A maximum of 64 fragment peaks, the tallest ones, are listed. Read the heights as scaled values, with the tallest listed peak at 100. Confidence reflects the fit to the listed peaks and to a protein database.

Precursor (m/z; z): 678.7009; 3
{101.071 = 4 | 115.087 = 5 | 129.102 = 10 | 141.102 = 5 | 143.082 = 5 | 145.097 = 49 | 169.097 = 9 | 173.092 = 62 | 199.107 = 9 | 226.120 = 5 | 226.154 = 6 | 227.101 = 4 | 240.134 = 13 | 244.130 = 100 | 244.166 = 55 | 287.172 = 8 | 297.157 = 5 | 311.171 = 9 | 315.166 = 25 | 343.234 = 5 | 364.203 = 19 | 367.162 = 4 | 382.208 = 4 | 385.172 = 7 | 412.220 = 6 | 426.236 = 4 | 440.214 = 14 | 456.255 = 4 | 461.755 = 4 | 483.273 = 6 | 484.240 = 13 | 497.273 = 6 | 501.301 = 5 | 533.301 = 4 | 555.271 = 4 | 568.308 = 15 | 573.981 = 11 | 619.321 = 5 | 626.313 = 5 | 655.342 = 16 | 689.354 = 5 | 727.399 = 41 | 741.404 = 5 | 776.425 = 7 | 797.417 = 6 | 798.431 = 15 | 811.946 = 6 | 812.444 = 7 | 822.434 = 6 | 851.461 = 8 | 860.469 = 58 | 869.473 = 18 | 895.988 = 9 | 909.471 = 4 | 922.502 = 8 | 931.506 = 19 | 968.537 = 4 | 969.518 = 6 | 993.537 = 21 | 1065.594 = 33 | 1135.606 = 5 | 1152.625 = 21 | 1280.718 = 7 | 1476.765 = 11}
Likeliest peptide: TAAAPAAAEKSPVAAPESAVPK
Probability: 0.99
Theoretical neutral mass: 2033.0793 Da
Share of listed intensity explained: 84%
Bonds covered: 15 of 21
Protein match: Uncharacterized protein (Amuc_0126, B2ULS6)
Location: 219-240
Organism: Akkermansia muciniphila
Observed mass: 2033.081 Da
Stretches of unproven order: T1-A2, A7-E9, P16-E17, S18-A19, P21-K22
Marked peaks: b3 (244.130) | b2 (173.092) | y18(2+) (860.469) | y2 (244.166) | a2 (145.097) | y7 (727.399) | y11 (1065.594) | b4 (315.166) | y12 (1152.625) | y20(2+) (931.506) | y7(2+) (364.203) | y9 (869.473) | y12-NH3(2+) (568.308) | y8 (798.431) | int(PAAAE) (440.214) | int(AAP) (240.134) | int(PESAV) (484.240) | y1-H2O (129.102) | y19(2+) (895.988) | int(AP) (169.097) | int(AAAP) (311.171) | int(PE-CO) (199.107) | y20-H2O(2+) (922.502) | a4 (287.172) | y9-H2O (851.461) | y16(2+) (776.425) | int(APES) (385.172) | y13 (1280.718) | y17(2+) isotope (812.444) | y2-H2O (226.154) | b5 (412.220) | y17(2+) (811.946) | y5 (501.301) | b3-H2O (226.120) | int(AA) (143.082) | y3 (343.234) | y12-NH3 (1135.606) | b4-H2O (297.157) | int(AP-CO) (141.102) | int(AA-CO) (115.087) | int(PE) (227.101) | y9-H2O(2+) (426.236) | y10 (968.537) | y11(2+) (533.301)

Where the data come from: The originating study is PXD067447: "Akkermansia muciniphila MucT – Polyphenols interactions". Material from Akkermansia muciniphila ATCC BAA-835 was analysed. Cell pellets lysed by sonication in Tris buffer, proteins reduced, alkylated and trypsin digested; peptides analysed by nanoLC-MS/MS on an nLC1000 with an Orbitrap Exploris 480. Sample conditions: strain: MucT (ATCC BAA-835); material: cells; medium: basal medium; treatment: vehicle control; time: 12 h. Proteins were digested with trypsin. Precursors were fragmented using HCD; instrument: Orbitrap Exploris 480.